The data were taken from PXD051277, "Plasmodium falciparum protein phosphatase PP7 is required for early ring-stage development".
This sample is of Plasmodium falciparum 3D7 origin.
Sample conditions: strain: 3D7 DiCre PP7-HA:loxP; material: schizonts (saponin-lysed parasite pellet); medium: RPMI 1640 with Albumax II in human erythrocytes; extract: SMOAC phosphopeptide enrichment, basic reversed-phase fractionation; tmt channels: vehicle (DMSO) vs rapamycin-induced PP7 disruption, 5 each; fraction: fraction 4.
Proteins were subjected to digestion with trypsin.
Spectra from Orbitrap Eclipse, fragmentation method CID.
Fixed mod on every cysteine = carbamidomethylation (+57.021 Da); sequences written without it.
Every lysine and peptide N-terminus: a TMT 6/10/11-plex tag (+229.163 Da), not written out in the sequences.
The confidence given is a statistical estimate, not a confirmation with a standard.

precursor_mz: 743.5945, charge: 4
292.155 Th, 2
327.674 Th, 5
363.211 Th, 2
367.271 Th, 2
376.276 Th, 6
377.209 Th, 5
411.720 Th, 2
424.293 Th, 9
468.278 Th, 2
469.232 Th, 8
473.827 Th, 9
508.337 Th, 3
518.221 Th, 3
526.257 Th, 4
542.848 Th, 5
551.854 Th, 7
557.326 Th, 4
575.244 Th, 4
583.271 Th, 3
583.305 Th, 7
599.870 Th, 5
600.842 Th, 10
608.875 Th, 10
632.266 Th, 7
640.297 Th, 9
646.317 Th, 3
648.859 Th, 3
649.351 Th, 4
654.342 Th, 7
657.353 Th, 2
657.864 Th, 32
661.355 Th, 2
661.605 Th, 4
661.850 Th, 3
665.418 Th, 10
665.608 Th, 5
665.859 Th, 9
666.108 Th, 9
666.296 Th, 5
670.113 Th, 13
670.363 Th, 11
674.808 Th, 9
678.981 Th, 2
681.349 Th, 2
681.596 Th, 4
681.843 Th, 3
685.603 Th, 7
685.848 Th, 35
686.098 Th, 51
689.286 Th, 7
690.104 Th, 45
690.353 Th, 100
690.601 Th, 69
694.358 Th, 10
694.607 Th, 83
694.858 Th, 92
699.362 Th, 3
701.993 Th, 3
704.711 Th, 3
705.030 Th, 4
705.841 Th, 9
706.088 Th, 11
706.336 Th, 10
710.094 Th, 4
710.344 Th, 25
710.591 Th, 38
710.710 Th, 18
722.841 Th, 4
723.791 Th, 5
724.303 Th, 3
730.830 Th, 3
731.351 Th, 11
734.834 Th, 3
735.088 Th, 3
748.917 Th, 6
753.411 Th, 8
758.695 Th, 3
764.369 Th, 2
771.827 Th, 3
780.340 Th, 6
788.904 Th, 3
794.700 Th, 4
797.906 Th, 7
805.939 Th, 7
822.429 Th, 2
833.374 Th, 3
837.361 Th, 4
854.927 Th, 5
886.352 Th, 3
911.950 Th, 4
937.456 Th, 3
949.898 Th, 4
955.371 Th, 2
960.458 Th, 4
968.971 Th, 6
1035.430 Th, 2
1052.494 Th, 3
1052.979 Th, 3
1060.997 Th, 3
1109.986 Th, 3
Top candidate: THDAVS[Phospho]DNNNS[Phospho]INSS[Phospho]VNKK (confidence 95%)
Modified residues: phosphorylation on S6, phosphorylation on S11 and phosphorylation on S15
Formula: C105[13C]12H197N31[15N]3O49P3
Calculated monoisotopic mass: 2970.3495 Da
Mass error: -0.2 ppm
Explained intensity: 26%
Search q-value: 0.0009
Organism: Plasmodium falciparum
Measured neutral mass: 2970.349 Da
Residues the ladder does not order: T1-H2, S6-D7, S11-I12
Explained peaks:
376.276	y1
367.271	y2++
424.293	y3++
473.827	y4++
557.326	y5++
600.842	y6++
657.864	y7++
797.906	y9++
854.927	y10++
911.950	y11++
968.971	y12++
646.317	y12+++
1109.986	y14++
468.278	b2
583.305	b3
292.155	b3++
654.342	b4
327.674	b4++
753.411	b5
377.209	b5++
1035.430	b7
518.221	b7++
575.244	b8++
632.266	b9++
689.286	b10++
886.352	b13++
508.337	y5-H3PO4++
551.854	y6-H3PO4++
608.875	y7-H3PO4++
648.859	y7-H2O++
649.351	y7-NH3++
665.418	y8-H3PO4++
748.917	y9-H3PO4++
788.904	y9-H2O++
805.939	y10-H3PO4++
960.458	y12-NH3++
1060.997	y14-H3PO4++
822.429	b6-H3PO4
411.720	b6-H3PO4++
937.456	b7-H3PO4
469.232	b7-H3PO4++
526.257	b8-H3PO4++
583.271	b9-H3PO4++
640.297	b10-H3PO4++
723.791	b11-H3PO4++
780.340	b12-H3PO4++
837.361	b13-H3PO4++